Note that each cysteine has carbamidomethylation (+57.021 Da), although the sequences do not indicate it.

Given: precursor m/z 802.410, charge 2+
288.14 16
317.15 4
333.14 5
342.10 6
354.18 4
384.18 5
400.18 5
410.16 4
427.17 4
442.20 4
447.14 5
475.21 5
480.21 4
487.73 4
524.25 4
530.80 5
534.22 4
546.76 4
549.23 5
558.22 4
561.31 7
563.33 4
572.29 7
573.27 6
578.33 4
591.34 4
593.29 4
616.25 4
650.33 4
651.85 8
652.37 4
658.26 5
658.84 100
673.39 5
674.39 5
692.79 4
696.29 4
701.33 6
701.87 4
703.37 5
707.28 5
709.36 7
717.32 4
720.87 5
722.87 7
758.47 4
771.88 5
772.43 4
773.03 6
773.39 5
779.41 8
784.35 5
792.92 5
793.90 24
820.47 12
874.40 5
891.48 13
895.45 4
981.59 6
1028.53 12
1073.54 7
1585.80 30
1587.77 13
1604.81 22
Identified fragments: y6 at 673.39, y7 at 820.47, y8 at 891.48, y12^2 at 658.84, y13^2 at 709.36, b2 at 288.14, b7 at 784.35, y12-NH3^2 at 650.33, b6-NH3 at 696.29, precursor-NH3^2 at 793.90, internal-DVNA at 400.18
Interpretation: WTPDVNAFILQGDK, 0.90
PTMs: none
Monoisotopic mass: 1602.8042 Da
Matched intensity: 38%
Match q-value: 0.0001
Source protein: ISWI chromatin-remodeling complex ATPase ISW1 (ISW1, P38144)
Protein positions: 267-280
Species: Saccharomyces cerevisiae
Residues the ladder does not order: P3-N6, I9-K14

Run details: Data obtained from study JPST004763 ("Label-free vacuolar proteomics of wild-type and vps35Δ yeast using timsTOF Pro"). The sample analysed here came from Saccharomyces cerevisiae. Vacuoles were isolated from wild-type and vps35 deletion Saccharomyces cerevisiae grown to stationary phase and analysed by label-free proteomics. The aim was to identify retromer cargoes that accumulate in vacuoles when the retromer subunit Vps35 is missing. The protease used was trypsin. Instrument | timsTOF Pro.